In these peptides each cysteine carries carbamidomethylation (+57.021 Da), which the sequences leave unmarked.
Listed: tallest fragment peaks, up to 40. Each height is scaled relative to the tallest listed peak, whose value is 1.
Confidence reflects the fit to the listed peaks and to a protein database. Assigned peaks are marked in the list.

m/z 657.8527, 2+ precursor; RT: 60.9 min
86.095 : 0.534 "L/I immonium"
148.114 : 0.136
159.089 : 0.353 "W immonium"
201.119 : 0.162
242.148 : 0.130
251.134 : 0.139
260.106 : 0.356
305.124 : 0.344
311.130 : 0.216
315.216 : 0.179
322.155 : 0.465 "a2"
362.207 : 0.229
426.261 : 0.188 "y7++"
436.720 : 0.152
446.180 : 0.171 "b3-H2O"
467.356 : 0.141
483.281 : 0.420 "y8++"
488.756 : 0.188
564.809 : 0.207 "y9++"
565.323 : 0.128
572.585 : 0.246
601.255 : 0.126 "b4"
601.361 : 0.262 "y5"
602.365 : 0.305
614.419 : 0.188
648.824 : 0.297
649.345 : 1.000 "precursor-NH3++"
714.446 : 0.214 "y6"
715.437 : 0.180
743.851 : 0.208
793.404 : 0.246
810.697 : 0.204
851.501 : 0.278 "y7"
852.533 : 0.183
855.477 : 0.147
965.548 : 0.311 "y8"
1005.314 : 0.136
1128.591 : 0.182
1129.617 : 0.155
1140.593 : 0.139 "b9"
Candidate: WYNHIEALLR 0.99
Modified residues: none; Monoisotopic mass: 1313.6881 Da; Precursor mass error: +2.1 ppm; Bond coverage: 6 of 9; Precursor neutral mass: 1313.691 Da

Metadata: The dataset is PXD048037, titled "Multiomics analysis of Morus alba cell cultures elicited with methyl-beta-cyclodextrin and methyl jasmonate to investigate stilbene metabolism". The sample was taken from Morus alba. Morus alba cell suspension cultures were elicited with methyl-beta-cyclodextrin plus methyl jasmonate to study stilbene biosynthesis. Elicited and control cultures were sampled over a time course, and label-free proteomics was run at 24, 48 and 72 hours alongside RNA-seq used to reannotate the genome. Recorded for this sample: material: suspension culture cells; extract: total protein, phenol extraction, tryptic digest. Protease for the digest: trypsin. Setup: 6550 iFunnel Q-TOF LC/MS, CID.